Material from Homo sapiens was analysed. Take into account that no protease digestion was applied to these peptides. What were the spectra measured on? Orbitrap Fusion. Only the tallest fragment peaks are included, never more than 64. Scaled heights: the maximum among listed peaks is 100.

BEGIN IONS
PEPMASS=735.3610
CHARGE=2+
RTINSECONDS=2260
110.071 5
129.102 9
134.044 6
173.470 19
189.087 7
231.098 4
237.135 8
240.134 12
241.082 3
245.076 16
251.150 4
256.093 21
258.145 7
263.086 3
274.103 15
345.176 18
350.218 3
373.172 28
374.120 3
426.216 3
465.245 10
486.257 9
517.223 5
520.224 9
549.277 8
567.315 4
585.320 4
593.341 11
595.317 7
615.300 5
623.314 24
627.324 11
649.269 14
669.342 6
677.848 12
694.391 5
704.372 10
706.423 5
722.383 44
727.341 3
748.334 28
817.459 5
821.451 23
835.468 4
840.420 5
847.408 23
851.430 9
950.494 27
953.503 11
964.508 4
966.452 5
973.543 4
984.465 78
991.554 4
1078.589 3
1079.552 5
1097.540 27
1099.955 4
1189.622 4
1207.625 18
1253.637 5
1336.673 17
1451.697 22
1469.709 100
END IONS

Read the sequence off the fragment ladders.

The uncharged mass of the precursor at m/z 735.3610 (2+) is 1468.707 Da.

The y ladder begins at 19.018 (water plus a proton) and is read from the C-terminus:
y1 134.044: +115.026 = D
y2 263.086: +129.042 = E
y4 520.224: +257.138 = a gap that may be E + K, or R + T (this step gives no order)
y5 649.269: +129.045 = E
y6 748.334: +99.065 = V
y7 847.408: +99.074 = V
y8 984.465: +137.057 = H
y9 1097.540: +113.075 = L/I
y ion 1253.637: +156.097 = a gap that may be R, or G + V (this step gives no order)
Beyond the last y ion, up to the whole peptide (MH+): 216.08 = a gap that may be C + L/I, or D + T, or E + S (this step gives no order)

b ladder as read from the N-terminus, with a proton (1.007) as the base:
b ion 274.103: +273.096 = a gap that may be S + W (this step gives no order)
b ion 373.172: +99.069 = V
b ion 486.257: +113.085 = L/I
b ion 623.314: +137.057 = H
b ion 722.383: +99.069 = V
b ion 821.451: +99.068 = V
b ion 950.494: +129.043 = E
b ion 1078.589: +128.095 = K
b ion 1207.625: +129.036 = E
b ion 1336.673: +129.048 = E
Last b -> MH+ - H2O (whole peptide): 115.03 = D

Across the two ladders, b 274.103 to the complement of y 1253.637: 57.02 = G

Together the steps give <216.08>GVLHVVEKEED, with each open stretch written as its mass. Each L may be isoleucine.

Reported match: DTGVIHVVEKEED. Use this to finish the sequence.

DT weighs 216.075, for the gap of 216.08.
The whole peptide comes to 1468.705 Da, against 1468.707 measured.

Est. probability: 0.99
Assigned peaks:
1469.71,p
984.47,y8
722.38,b7
748.33,y6
373.17,b4
1097.54,y9
950.49,b9
623.31,b6
847.41,y7
821.45,b8
256.09,b3-18
345.18,a4
1207.63,b11
1336.67,b12
245.08,y2-18
274.10,b3
649.27,y5
677.85,y12^2+
240.13,internal EK-18
627.32,y11^2+
465.25,internal HVVE
704.37,b7-18
520.22,y4
486.26,b5
549.28,y9^2+
237.14,internal HV
189.09,a2
595.32,b11-18^2+
258.15,internal EK
134.04,y1
110.07,imm. H
1253.64,y11
966.45,y8-18
694.39,a7
1189.62,b11-18
251.15,internal IH
1078.59,b10
263.09,y2
350.22,internal VIH
374.12,y3-18